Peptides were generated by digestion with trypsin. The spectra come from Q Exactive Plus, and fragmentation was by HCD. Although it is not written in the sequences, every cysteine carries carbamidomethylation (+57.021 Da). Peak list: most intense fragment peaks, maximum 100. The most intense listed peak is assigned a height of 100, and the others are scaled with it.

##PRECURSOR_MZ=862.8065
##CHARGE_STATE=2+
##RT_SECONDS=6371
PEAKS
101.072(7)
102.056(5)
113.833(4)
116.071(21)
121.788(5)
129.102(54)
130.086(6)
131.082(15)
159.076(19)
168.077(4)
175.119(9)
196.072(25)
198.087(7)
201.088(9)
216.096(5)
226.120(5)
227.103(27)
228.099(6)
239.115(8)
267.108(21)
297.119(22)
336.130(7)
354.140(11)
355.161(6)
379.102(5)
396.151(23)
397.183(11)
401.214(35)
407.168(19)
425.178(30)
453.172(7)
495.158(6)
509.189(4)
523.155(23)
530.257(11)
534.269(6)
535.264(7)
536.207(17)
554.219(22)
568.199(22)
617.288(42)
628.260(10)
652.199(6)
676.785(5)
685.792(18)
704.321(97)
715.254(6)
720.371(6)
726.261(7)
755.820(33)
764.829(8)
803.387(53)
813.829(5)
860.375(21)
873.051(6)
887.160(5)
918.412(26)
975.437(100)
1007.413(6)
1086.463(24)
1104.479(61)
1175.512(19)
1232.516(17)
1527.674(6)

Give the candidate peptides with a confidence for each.
SAS[Phospho]S[Phospho]GAEGDVSSEREP
Assignment confidence: 95%
Other possibilities: nothing close

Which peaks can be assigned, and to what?
E immonium: 102.056
y1: 116.071
a2: 131.082
b2: 159.076
int. AE: 201.088
y2-H2O: 227.103
b3-H3PO4: 228.099
y3: 401.214
b6-H3PO4: 523.155
y4: 530.257
y5: 617.288
b7-H3PO4: 652.199
y6: 704.321
y7: 803.387
y8: 918.412
y9: 975.437
y10-H2O: 1086.463
y10: 1104.479
y11: 1175.512